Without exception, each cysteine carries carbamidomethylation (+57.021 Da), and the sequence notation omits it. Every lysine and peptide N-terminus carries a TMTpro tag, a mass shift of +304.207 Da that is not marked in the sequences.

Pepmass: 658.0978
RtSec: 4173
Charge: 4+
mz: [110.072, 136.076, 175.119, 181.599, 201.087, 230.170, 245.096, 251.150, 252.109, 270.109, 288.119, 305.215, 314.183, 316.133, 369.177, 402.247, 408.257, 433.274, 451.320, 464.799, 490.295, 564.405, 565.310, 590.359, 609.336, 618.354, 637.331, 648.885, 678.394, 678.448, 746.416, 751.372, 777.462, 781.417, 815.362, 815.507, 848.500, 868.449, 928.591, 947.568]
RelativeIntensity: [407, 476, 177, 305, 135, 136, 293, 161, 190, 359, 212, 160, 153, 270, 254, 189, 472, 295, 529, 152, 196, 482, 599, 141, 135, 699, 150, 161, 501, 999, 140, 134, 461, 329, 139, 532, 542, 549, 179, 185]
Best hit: QGQYSPM[+15.9949]AIEEQVAVIYAGVR
Probability correct: 99%
Chemical formula: C110[13C]7H186N28[15N]2O36S; Mass error: +3.0 ppm; Bonds covered: 12 of 20; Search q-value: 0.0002; Source protein: ATP synthase F(1) complex subunit alpha, mitochondrial (Atp5f1a, Q03265); Measured neutral mass: 2628.362 Da; Residues whose order the peaks leave open: P6-Q12, A18-V20
Identified fragments: y1 175.119 | y4 402.247 | y5 565.310 | y6 678.394 | y7 777.462 | y8 848.500 | y9 947.568 | b1 433.274 | b2 490.295 | b3 618.354 | b4 781.417 | b5 868.449 | y3-NH3 314.183 | a3 590.359 | internal-PM[+15.9949] 245.096 | internal-PM[+15.9949]A 316.133 | Imm-Y 136.076 | cleaved tag 305.215

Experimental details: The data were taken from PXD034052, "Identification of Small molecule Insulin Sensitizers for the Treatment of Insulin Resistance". This one is from Mus musculus. The sample: multiplex: pooled TMTpro-16plex channels of mixed experimental conditions. Cleavage enzyme: trypsin. Recorded with HCD fragmentation (instrument: Orbitrap Eclipse).